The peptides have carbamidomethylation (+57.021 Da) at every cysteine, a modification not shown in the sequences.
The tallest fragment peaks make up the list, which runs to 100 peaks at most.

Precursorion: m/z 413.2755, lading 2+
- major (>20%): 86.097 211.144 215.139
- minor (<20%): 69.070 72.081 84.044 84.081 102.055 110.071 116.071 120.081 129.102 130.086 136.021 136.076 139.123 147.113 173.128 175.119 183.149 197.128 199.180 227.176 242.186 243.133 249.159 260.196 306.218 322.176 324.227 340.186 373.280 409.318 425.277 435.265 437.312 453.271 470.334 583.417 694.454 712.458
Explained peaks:
y1	147.11
y2	260.20
y3	373.28
y4	470.33
y5	583.42
y6	712.46
b2	243.13
b4	453.27
y1-18	129.10
y1-17	130.09
y2-18	242.19
y6-18	694.45
a2	215.14
a4	425.28
internal LP-28	183.15
internal LL-28	199.18
internal LP	211.14
internal LL	227.18
internal ELP-18	322.18
internal LPL	324.23
internal ELP	340.19
internal LPLL	437.31
immonium E-18	84.04
immonium K-17	84.08
immonium L/I	86.10
immonium E	102.06
Sequence: IELPLLK - 0.95
Modifications: none
Monoisotopic mass: 824.5371 Da
Bond coverage: 6 of 6
Residues the ladder does not order: none

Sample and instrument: The sample was taken from Schistosoma mansoni. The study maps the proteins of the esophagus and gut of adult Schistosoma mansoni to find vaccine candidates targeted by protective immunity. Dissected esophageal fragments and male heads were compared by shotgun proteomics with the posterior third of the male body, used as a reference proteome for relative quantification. The sample: material: male posterior third (back end); time: adult, 45 days after mouse infection; sex: male. enzyme=trypsin.